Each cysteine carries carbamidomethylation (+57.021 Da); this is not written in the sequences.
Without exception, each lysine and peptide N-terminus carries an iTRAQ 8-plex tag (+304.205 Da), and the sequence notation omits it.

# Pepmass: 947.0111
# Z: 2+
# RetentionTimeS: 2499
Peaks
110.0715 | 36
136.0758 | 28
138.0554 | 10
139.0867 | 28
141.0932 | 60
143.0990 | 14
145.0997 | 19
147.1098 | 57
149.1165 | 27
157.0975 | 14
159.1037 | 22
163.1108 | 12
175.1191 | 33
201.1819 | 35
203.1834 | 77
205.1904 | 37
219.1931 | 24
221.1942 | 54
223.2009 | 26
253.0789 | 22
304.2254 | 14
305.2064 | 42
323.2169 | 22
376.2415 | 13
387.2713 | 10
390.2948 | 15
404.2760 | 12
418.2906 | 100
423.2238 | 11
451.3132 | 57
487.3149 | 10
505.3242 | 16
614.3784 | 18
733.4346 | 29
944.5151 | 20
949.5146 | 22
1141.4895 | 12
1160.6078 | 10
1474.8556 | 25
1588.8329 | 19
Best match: LSLDTN[+0.9840]GCIYK
P(correct): 98%
Molecular formula: C69[13C]14H137N19[15N]2O26S | Monoisotopic mass: 1892.0175 Da | Precursor error: -5.2 ppm | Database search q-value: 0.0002 | Source protein: Metalloendopeptidase (C7M84_020532, A0A3R7QAF3) | Protein positions: 136-146 | Order not shown by the fragments: L3-D4, T5-N6, G7-I9
Peak assignments: Y immonium at 136.0758; a1 at 390.2948; b1 at 418.2906; y1 at 451.3132; b2-H2O at 487.3149; b2 at 505.3242; y2 at 614.3784; b4 at 733.4346; y5 at 944.5151; b6 at 949.5146; y7 at 1160.6078

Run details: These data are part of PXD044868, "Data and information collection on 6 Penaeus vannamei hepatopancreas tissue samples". The specimen is from Penaeus vannamei. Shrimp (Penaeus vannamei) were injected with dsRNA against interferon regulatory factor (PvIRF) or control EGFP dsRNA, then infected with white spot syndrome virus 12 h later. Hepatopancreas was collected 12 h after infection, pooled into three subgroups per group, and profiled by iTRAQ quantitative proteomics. Sample details: material: hepatopancreas; treatment: white spot syndrome virus infection; time: 12 h post infection. Proteins were cut into peptides with trypsin. Spectra from Q Exactive HF.